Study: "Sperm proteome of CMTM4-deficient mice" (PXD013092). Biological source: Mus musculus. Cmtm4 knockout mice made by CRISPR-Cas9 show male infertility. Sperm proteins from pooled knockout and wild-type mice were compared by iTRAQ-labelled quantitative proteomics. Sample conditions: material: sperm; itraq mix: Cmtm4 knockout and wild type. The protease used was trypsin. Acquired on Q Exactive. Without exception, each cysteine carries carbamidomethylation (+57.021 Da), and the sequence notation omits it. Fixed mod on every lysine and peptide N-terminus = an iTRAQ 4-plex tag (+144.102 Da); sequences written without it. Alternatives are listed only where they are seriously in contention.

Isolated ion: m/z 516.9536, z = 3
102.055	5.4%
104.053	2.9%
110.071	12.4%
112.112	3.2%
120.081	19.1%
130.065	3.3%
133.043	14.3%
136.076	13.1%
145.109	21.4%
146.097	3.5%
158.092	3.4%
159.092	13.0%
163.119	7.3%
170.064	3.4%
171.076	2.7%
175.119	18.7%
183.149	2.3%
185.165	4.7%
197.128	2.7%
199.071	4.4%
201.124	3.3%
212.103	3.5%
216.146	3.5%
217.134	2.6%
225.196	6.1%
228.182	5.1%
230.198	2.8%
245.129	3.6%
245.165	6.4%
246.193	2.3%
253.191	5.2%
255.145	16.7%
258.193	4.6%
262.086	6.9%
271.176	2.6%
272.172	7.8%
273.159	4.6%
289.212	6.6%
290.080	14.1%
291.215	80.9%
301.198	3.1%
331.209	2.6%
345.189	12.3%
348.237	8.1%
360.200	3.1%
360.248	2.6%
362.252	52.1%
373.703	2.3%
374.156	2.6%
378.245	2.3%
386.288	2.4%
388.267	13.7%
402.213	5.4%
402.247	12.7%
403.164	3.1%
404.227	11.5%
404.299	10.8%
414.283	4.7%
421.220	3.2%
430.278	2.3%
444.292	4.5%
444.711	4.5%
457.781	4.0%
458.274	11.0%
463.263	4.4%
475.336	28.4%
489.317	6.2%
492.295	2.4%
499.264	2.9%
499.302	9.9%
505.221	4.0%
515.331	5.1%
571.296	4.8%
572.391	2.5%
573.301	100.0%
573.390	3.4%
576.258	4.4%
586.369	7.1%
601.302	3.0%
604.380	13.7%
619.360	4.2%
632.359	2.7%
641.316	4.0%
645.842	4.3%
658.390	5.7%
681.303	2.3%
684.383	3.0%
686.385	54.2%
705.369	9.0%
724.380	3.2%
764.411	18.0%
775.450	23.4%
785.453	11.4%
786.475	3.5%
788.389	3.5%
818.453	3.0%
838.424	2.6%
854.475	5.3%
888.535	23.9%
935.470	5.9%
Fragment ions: 291.215: y1, 362.252: y2, 475.336: y3, 604.380: y4, 764.411: y5, 216.146: b1, 345.189: b2, 458.274: b3, 573.301: b4, 686.385: b5, 785.453: b6, 586.369: y4-H2O, 373.703: y5-H2O(2+), 430.278: a3, 658.390: a5, 262.086: int(CE-CO), 290.080: int(CE), 403.164: int(CEL), 102.055: immonium E, 133.043: immonium C(cam), 145.109: intact tag
Sequence: AEIDLVCELAK (99%)
Modifications: only the fixed ones | Monoisotopic mass: 1547.8473 Da | Precursor error: -5.3 ppm | Intensity explained: 50% | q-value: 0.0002 | From protein: Monofunctional C1-tetrahydrofolate synthase, mitochondrial (Mthfd1l, Q3V3R1) | Taxon: Mus musculus | Precursor neutral mass: 1547.839 Da